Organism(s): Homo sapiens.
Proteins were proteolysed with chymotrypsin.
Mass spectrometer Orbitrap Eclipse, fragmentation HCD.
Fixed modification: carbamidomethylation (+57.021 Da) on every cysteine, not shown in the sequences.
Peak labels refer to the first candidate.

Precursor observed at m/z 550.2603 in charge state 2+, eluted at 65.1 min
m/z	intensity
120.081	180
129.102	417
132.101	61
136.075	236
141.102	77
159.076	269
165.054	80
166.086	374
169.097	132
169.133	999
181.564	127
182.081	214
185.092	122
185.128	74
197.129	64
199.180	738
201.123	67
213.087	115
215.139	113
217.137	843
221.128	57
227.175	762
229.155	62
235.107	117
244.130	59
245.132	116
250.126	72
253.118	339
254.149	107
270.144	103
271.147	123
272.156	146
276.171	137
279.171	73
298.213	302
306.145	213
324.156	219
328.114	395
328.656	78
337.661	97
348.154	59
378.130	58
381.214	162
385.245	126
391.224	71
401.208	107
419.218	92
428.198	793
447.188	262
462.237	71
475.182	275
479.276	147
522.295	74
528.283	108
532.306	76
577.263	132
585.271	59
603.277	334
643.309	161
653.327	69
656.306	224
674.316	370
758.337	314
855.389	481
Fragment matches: 217.137 (a2), 428.198 (y7^2), 855.389 (y7), 328.114 (PDD internal), 674.316 (PDDFKA internal), 253.118 (y2), 603.277 (PDDFK internal), 758.337 (y6), 475.182 (PDDF internal), 136.075 (Imm-Y), 182.081 (y1), 120.081 (Imm-F), 381.214 (y3), 643.309 (y5), 235.107 (y2-18), 245.132 (b2), 528.283 (y4), 462.237 (DFKA internal), 378.130 (DDF internal)
Top candidate: LMPDDFKAY
How sure: very high, 99%
Modified residues: none | Calculated mass: 1098.5056 Da | Precursor mass error: +0.4 ppm | Share of listed intensity explained: 41% | Observed mass: 1098.506 Da | Residues the ladder does not order: L1-M2